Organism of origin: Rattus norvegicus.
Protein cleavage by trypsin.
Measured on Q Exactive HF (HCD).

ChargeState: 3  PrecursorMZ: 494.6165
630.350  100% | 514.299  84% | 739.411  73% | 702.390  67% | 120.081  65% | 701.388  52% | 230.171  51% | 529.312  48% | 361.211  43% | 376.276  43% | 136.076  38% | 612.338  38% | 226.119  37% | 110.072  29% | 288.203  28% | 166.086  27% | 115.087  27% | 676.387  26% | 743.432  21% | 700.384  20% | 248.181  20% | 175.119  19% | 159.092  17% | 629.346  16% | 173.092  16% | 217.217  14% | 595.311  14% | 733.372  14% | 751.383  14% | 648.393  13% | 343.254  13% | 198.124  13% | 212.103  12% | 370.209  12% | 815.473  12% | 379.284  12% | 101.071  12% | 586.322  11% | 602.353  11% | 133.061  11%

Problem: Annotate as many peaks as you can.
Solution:
175.12	y1 +R
288.20	y2 +L
514.30	y4 +PE
739.41	y6 +PQ
370.21	y6²⁺
361.21	b1 +[+229.1629]-M
630.35	b4 +PAT
743.43	b5 +L
612.34	b4-H2O
602.35	a4
101.07	imm(Q)
230.17	tag ion

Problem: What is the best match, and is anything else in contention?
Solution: [+229.1629]-MPATLPQPELR [0.99]

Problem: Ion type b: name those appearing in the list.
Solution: b1, b4 and b5.

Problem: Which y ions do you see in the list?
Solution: y1, y2, y4 and y6.